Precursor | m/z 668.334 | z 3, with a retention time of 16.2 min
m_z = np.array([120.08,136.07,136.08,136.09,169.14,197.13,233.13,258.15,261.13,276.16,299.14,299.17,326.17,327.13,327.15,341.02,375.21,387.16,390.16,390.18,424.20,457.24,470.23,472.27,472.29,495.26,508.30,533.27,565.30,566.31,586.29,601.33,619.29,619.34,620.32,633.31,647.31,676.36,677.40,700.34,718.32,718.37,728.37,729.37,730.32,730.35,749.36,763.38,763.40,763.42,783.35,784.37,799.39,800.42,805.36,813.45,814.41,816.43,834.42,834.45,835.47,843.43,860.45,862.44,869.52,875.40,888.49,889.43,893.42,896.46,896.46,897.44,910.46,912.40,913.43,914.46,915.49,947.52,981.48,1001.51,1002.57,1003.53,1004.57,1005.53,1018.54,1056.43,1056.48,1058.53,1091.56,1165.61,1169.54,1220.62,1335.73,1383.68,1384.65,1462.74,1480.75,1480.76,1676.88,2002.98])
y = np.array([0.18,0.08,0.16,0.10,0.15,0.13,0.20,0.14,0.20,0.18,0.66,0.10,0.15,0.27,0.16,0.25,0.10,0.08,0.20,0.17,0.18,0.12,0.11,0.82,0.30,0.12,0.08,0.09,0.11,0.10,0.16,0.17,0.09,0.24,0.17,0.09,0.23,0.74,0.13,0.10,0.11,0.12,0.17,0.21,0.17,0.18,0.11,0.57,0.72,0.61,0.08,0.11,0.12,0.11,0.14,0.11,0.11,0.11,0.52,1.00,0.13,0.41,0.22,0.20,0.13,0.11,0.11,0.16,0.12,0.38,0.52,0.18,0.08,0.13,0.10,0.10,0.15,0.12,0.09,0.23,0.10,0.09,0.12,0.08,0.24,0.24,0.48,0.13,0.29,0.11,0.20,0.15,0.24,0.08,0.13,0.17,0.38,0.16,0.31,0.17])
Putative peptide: YYPVPYESGIASGFPVEK, near certain
Modified residues: none; Theoretical neutral mass: 2001.9724 Da; Matched intensity: 40%; Bonds covered: 12 of 17; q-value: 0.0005; Order taken from the database: P3-V4, S8-G9, P15-V16, E17-K18
Ion assignments: 120.08 immonium F, 136.08 immonium Y, 258.15 y2-H2O, 276.16 y2, 299.14 a2, 326.17 PVE internal, 472.27 y4, 586.29 PVPYE internal, 601.33 y5-H2O, 619.34 y5, 620.32 b5, 676.36 y6, 763.40 y7, 816.43 y8-H2O, 834.45 y8, 912.40 b7, 947.52 y9, 1056.48 b9, 1091.56 y11, 1169.54 b10, 1220.62 y12, 1383.68 y13, 1384.65 b13, 1462.74 y14-H2O, 1480.75 y14, 1676.88 y16, 2002.98 precursor

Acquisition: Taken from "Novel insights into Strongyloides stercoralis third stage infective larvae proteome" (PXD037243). Sample organism: Strongyloides stercoralis. The study characterises the proteome of Strongyloides stercoralis infective third-stage larvae (iL3) cultured from the stool of an infected person. Identified proteins were annotated by GO and InterPro terms and screened for low homology and predicted B-cell epitopes to propose serodiagnostic candidates. There is no comparison between conditions. The sample: material: infective third-stage larvae (iL3); time: 3 days agar plate culture; extract: RapiGest SF in TEAB lysate, tryptic digest. Enzyme: trypsin. Source instrument: TripleTOF 5600.